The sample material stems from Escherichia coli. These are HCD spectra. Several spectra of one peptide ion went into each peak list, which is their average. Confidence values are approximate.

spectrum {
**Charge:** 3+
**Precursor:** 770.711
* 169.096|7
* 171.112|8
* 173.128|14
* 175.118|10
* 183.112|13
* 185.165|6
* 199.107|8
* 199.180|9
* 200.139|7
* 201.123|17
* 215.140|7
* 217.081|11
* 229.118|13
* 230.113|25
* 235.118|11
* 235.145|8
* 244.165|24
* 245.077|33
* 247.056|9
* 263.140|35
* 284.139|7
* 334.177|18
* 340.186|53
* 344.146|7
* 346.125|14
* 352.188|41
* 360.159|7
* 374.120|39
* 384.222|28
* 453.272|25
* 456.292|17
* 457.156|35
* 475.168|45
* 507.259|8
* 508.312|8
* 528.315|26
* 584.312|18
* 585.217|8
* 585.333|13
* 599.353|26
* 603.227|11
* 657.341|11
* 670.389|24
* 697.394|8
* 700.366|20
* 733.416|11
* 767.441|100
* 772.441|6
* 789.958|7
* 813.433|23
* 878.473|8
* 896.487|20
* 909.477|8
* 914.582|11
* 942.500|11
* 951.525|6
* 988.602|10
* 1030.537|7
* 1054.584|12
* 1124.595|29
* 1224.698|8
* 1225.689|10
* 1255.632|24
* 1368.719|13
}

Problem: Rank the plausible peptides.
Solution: C[+39.9949]MVTQPEILMLDEPAAGLNPK
Reliability: 0.99
Other candidates: none

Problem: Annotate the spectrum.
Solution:
  244.165 y2
  528.315 y5
  599.353 y6
  670.389 y7
  767.441 y8
  384.222 y8++
  896.487 y9
  1124.595 y11
  1255.632 y12
  1368.719 y13
  374.120 b3
  475.168 b4
  603.227 b5
  878.473 y9-H2O
  909.477 y17-H2O++
  457.156 b4-H2O
  585.217 b5-H2O
  247.056 a2
  346.125 a3
  169.096 int(PA)
  171.112 int(GL)
  173.128 int(VT-CO)
  183.112 int(VT-H2O)
  201.123 int(VT)
  217.081 int(DE-CO)
  229.118 int(LD)
  230.113 int(TQ)
  245.077 int(DE)
  340.186 int(PEI)
  360.159 int(MLD)
  453.272 int(PEIL)
  584.312 int(PEILM)
  697.394 int(PEILML)

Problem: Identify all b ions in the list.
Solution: b3, b4 and b5.

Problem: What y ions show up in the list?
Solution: y2, y5, y6, y7, y8, y9, y11, y12 and y13.

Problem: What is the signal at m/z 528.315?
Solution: The ion at m/z 528.315 is y5, corresponding to the last 5 residues (GLNPK), charge 1+.